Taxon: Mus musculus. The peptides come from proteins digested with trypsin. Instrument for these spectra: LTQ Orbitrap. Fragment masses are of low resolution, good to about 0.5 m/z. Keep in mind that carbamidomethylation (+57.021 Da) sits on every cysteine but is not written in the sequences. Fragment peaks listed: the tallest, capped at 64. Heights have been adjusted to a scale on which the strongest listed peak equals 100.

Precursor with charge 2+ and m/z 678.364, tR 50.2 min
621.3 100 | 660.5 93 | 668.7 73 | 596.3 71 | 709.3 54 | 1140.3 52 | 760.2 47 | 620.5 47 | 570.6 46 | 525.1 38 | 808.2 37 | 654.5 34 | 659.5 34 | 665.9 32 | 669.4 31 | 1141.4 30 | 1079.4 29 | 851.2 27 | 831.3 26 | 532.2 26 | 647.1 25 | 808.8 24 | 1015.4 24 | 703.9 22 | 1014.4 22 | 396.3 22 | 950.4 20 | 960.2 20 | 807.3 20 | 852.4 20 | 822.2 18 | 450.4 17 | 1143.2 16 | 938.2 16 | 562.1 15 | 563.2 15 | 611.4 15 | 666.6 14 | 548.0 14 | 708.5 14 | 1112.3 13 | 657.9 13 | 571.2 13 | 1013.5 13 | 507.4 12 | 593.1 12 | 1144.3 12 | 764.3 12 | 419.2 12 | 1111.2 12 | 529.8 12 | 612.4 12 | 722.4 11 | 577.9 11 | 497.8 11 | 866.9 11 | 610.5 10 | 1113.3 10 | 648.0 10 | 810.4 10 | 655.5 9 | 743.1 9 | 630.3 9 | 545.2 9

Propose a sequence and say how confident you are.
LYEQILAENEK[Label:13C(6)] - firm

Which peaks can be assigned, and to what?
525.1 y_4+, 596.3 y_5+, 669.4 parent-H2O++, 709.3 y_6+, 760.2 b_6+, 831.3 b_7+, 950.4 y_8+, 1079.4 y_9+

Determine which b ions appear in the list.
b6 and b7.

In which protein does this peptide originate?
Protein phosphatase 1 regulatory subunit 12A (Ppp1r12a, Q9DBR7), residues 934 to 944.

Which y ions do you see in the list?
y4, y5, y6, y8 and y9.

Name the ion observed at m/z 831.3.
Assignment for m/z 831.3: b_7+, i.e. the first 7 residues (LYEQILA), charge 1+.